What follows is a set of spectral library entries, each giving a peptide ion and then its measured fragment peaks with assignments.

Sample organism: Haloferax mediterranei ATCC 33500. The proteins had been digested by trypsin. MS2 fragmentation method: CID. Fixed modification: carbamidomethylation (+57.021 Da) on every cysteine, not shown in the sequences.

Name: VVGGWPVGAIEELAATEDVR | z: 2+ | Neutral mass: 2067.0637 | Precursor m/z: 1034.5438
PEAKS
72.079 [41] immonium V
86.095 [24] immonium L/I
136.073 [27]
159.091 [32] immonium W
169.129 [27]
175.116 [29] y1
197.124 [24]
199.143 [19] b2
242.128 [22]
254.144 [21]
274.181 [19]
275.192 [18]
297.196 [15]
301.133 [16]
304.167 [17]
312.199 [27]
313.187 [47] b4
315.205 [16]
340.196 [40]
377.175 [18]
400.191 [40]
471.268 [73] a5
499.264 [100] b5
518.255 [26] y4
568.322 [21]
583.819 [17]
596.303 [22]
619.313 [21] y5
625.306 [20]
641.275 [17]
641.636 [16]
667.384 [22]
690.339 [40] y6
695.384 [21] b7
696.375 [16]
761.379 [36] y7
785.411 [99] y15^2+
823.436 [25] b9
913.248 [24]
952.927 [17]
955.043 [18]
959.178 [21]
972.351 [17]
974.844 [20]
989.407 [16]
1000.296 [19]
1003.516 [18] y9
1013.374 [18]
1020.493 [26]
1021.676 [19]
1025.517 [21] prec-H2O^2+
1051.072 [34]
1076.953 [15]
1124.517 [16]
1132.553 [37] y10
1167.535 [19]
1245.634 [28] y11
1247.325 [16]
1317.566 [16]
1339.863 [16]
1373.678 [32] y13
1403.642 [16]
1472.748 [15] y14
1569.807 [75] y15
Certainty: 99%